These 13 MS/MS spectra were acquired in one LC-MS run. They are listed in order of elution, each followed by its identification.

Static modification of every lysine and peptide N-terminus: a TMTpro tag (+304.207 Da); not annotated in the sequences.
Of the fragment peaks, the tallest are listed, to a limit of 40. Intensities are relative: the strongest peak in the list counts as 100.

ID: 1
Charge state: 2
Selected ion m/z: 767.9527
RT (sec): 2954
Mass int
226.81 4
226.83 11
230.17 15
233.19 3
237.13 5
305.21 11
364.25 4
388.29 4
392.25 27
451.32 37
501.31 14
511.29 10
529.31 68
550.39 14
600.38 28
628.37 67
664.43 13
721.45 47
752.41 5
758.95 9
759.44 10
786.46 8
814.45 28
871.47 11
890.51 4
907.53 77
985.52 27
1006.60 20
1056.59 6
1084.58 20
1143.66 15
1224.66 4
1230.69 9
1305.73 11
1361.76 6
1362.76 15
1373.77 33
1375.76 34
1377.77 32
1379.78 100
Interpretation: SHVWGNVK - very strong, 99%
Cleavages seen: 7 of 7 | Residues the ladder does not order: none
Marked peaks:
mz,ion
451.32,y1+
550.39,y2+
664.43,y3+
721.45,y4+
907.53,y5+
1006.60,y6+
1143.66,y7+
392.25,b1+
529.31,b2+
628.37,b3+
814.45,b4+
871.47,b5+
985.52,b6+
1084.58,b7+
890.51,y5-NH3+
511.29,b2-H2O+
364.25,a1+
501.31,a2+
600.38,a3+
786.46,a4+
1056.59,a7+
758.95,p-H2O++
759.44,p-NH3++
237.13,int. HV
305.21,intact tag

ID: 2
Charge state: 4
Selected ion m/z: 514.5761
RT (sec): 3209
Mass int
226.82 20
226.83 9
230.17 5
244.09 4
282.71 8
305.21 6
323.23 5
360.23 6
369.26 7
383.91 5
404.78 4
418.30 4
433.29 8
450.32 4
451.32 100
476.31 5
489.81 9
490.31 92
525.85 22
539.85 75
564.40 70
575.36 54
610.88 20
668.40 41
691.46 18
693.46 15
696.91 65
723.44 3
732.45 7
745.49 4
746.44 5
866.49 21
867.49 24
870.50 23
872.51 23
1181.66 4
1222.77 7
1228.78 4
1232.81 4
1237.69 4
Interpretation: KAGNVAADGVIK - very strong, 99%
Cleavages seen: 11 of 11 | Residues the ladder does not order: none
Marked peaks:
mz,ion
451.32,y1+
564.40,y2+
282.71,y2++
369.26,b1++
404.78,b2++
433.29,b3++
490.31,b4++
539.85,b5++
575.36,b6++
610.88,b7++
668.40,b8++
696.91,b9++
746.44,b10++
244.09,int. ADG
305.21,intact tag

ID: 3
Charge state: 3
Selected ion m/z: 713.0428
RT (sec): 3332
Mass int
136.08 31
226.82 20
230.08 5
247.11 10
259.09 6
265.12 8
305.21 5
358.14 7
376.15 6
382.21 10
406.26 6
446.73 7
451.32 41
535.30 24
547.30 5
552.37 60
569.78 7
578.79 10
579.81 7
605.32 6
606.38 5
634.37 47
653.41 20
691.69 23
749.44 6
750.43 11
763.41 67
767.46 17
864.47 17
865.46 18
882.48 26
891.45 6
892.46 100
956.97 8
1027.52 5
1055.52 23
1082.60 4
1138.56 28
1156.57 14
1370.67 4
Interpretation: TEVEEYTVDNTTK - very strong, 99%
Cleavages seen: 12 of 12 | Residues the ladder does not order: none
Marked peaks:
mz,ion
451.32,y1+
552.37,y2+
653.41,y3+
767.46,y4+
882.48,y5+
1082.60,y7+
406.26,b1+
535.30,b2+
634.37,b3+
763.41,b4+
892.46,b5+
1055.52,b6+
1156.57,b7+
1370.67,b9+
749.44,y4-H2O+
750.43,y4-NH3+
864.47,y5-H2O+
865.46,y5-NH3+
1138.56,b7-H2O+
606.38,a3+
1027.52,a6+
230.08,int. DN
247.11,int. YT-H2O
259.09,int. EE
265.12,int. YT
136.08,Imm-Y
305.21,intact tag

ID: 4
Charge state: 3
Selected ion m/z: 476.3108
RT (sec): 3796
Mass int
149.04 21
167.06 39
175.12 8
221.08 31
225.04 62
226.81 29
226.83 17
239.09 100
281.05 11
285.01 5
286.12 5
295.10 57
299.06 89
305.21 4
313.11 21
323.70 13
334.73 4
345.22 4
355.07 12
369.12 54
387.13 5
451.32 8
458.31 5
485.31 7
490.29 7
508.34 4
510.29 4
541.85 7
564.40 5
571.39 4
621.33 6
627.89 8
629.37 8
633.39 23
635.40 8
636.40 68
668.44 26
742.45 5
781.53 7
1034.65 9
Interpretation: AGGRIPLIIGR - strong, 90%
Cleavages seen: 7 of 10 | Residues the ladder does not order: A1-G3, I9-G10
Marked peaks:
mz,ion
175.12,y1+
345.22,y3+
458.31,y4+
571.39,y5+
668.44,y6+
334.73,y6++
781.53,y7+
490.29,b3+
323.70,b4++
485.31,b7++
541.85,b8++
1034.65,y10-NH3+
629.37,b4-NH3+
742.45,b5-NH3+
305.21,intact tag

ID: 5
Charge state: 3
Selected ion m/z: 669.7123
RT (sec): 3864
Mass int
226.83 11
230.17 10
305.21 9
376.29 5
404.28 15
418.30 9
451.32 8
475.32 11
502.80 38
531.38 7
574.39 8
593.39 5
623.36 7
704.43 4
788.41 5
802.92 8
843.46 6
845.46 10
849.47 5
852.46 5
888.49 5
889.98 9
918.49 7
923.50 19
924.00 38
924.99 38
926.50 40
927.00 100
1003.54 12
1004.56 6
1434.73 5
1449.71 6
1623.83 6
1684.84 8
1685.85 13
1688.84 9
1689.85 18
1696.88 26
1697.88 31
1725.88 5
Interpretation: LIGQGDDPWGGKR - strong, 90%
Cleavages seen: 3 of 12 | Residues the ladder does not order: G3-D7, P8-R13
Marked peaks:
mz,ion
502.80,y6++
418.30,b1+
531.38,b2+
1003.54,b7+
704.43,y4-NH3+
305.21,intact tag

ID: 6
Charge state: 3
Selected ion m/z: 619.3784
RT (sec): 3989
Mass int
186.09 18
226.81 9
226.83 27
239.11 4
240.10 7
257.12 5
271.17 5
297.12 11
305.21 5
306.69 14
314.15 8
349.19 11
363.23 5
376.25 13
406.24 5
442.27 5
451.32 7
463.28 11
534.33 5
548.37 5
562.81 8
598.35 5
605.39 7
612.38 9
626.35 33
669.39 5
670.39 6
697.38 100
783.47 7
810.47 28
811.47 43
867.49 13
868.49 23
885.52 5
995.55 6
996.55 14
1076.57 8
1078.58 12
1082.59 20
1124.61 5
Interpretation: HVAILGDLQGPK - strong, 90%
Cleavages seen: 7 of 11 | Residues the ladder does not order: L5-Q9
Marked peaks:
mz,ion
451.32,y1+
548.37,y2+
605.39,y3+
442.27,b1+
271.17,b2++
612.38,b3+
306.69,b3++
363.23,b4++
305.21,intact tag

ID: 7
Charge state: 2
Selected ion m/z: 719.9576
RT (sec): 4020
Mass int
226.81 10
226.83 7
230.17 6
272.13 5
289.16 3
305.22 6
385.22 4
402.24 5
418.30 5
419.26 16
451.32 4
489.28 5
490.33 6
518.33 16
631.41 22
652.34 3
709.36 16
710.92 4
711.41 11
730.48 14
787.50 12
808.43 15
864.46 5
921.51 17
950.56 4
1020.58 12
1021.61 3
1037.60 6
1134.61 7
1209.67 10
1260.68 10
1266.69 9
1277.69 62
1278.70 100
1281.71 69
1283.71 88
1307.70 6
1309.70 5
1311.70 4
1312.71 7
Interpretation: IIASVAEK - strong, 90%
Cleavages seen: 3 of 7 | Residues the ladder does not order: I2-A3, S4-E7
Marked peaks:
mz,ion
451.32,y1+
419.26,y5++
1021.61,y7+
418.30,b1+
305.22,intact tag
Probable co-eluting peptide: NVLVGYSLGGR [z=2] - y3+ 289.16, y4+ 402.24, y5+ 489.28, b2+ 518.33, b3+ 631.41, y6+ 652.34, y7+ 709.36, b4+ 730.48, b5+ 787.50, y8+ 808.43, y9+ 921.51, b6+ 950.56, y10+ 1020.58, b7+ 1037.60

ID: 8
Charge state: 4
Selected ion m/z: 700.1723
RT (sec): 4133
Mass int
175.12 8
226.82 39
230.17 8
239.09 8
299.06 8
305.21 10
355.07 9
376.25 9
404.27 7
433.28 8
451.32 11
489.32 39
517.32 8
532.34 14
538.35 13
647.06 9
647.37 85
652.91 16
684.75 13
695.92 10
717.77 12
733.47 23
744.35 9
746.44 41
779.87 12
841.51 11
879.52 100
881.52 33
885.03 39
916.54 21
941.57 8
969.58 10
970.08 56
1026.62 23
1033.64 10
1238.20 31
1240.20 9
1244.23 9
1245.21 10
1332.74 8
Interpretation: AGVDVLGISTDKPEKLSR - very strong, 99%
Cleavages seen: 13 of 17 | Residues the ladder does not order: T10-D11, P13-E14, K15-S17
Marked peaks:
mz,ion
175.12,y1+
404.27,y4++
1033.64,y6+
517.32,y6++
733.47,y7++
489.32,y7+++
841.51,y9++
885.03,y10++
941.57,y11++
970.08,y12++
647.06,y12+++
1026.62,y13++
684.75,y13+++
717.77,y14+++
376.25,b1+
433.28,b2+
532.34,b3+
647.37,b4+
746.44,b5+
916.54,b7+
1332.74,b11+
695.92,p-NH3++++
305.21,intact tag

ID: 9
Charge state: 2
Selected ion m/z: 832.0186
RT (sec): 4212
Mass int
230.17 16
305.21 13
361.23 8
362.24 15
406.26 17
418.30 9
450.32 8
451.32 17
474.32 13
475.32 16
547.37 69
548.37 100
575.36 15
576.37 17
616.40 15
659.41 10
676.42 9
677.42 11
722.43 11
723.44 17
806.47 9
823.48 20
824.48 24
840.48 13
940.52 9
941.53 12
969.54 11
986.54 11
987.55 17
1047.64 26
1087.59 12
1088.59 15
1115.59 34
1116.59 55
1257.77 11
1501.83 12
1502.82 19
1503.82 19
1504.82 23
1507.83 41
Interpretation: TPIPLGVTEK - strong, 90%
Cleavages seen: 3 of 9 | Residues the ladder does not order: P2-I3, P4-E9
Marked peaks:
mz,ion
451.32,y1+
1047.64,y7+
1257.77,y9+
406.26,b1+
616.40,b3+
475.32,a2+
305.21,intact tag

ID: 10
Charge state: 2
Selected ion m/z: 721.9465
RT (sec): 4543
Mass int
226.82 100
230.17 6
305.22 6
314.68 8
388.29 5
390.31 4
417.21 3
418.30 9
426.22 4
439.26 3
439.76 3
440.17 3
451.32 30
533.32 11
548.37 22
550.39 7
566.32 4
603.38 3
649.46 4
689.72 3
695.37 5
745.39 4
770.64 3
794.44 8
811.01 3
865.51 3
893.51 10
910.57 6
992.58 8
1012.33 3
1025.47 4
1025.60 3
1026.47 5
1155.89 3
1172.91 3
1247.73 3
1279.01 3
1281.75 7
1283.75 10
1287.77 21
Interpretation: LDFNVVK - very strong, 98%
Cleavages seen: 5 of 6 | Residues the ladder does not order: F3-N4
Marked peaks:
mz,ion
451.32,y1+
550.39,y2+
649.46,y3+
910.57,y5+
1025.60,y6+
418.30,b1+
533.32,b2+
794.44,b4+
893.51,b5+
992.58,b6+
390.31,a1+
865.51,a5+
305.22,intact tag

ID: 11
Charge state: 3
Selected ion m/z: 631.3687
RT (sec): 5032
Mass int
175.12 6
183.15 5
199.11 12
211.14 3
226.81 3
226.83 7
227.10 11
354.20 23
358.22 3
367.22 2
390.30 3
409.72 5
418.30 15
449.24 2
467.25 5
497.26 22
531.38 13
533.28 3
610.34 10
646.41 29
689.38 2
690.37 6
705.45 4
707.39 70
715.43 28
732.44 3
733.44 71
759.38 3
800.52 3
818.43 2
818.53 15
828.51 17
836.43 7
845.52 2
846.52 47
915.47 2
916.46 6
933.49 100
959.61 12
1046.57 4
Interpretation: LIDSIIPEPLGGAHR - very strong, 99%
Cleavages seen: 11 of 14 | Residues the ladder does not order: G11-H14
Marked peaks:
mz,ion
175.12,y1+
497.26,y5+
610.34,y6+
707.39,y7+
354.20,y7++
836.43,y8+
933.49,y9+
467.25,y9++
1046.57,y10+
418.30,b1+
531.38,b2+
646.41,b3+
733.44,b4+
846.52,b5+
959.61,b6+
690.37,y7-NH3+
818.43,y8-H2O+
409.72,y8-H2O++
915.47,y9-H2O+
916.46,y9-NH3+
715.43,b4-H2O+
828.51,b5-H2O+
390.30,a1+
705.45,a4+
818.53,a5+
183.15,int. IP-CO
199.11,int. PE-CO
211.14,int. IP
227.10,int. PE
533.28,int. PLGGAH

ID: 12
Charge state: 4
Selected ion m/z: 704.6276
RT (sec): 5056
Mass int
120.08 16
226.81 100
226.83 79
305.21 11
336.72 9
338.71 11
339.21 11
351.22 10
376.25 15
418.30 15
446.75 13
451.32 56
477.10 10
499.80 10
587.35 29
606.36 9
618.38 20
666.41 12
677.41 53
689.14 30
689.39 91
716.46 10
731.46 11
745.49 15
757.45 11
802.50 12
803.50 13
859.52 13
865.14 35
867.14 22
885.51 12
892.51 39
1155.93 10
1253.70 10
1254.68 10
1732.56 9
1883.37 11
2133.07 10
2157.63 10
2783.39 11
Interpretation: APNLGQLYGFYGNPNLDPEK - strong, 90%
Cleavages seen: 6 of 19 | Residues the ladder does not order: P2-N3, L4-G5, L7-D17, P18-E19
Marked peaks:
mz,ion
451.32,y1+
677.41,y3+
339.21,y3++
376.25,b1+
587.35,b3+
757.45,b5+
885.51,b6+
120.08,Imm-F
305.21,intact tag

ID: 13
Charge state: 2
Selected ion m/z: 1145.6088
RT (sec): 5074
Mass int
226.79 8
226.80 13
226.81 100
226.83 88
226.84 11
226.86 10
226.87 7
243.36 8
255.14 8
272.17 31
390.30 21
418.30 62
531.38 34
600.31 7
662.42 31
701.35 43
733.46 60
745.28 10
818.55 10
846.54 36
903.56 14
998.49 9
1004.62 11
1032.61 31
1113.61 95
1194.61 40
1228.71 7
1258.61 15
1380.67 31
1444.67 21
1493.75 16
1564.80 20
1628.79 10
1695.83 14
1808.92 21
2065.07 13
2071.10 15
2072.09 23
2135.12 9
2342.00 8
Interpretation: LLMAIGEPVM[+15.9949]VDTAQEPR - very strong, 99%
Cleavages seen: 10 of 17 | Residues the ladder does not order: P8-D12, A14-E16, P17-R18
Marked peaks:
mz,ion
272.17,y2+
600.31,y5+
701.35,y6+
1258.61,y11+
1444.67,y13+
1628.79,y15+
418.30,b1+
531.38,b2+
662.42,b3+
733.46,b4+
846.54,b5+
903.56,b6+
1032.61,b7+
255.14,y2-NH3+
998.49,y9-CH4SO+
1194.61,y11-CH4SO+
1380.67,y13-CH4SO+
1493.75,y14-CH4SO+
1564.80,y15-CH4SO+
1695.83,y16-CH4SO+
1808.92,y17-CH4SO+
390.30,a1+
818.55,a5+
1004.62,a7+
1113.61,p-CH4SO++

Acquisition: Digestion protease: trypsin. The mass spectrometer was Orbitrap Fusion Lumos.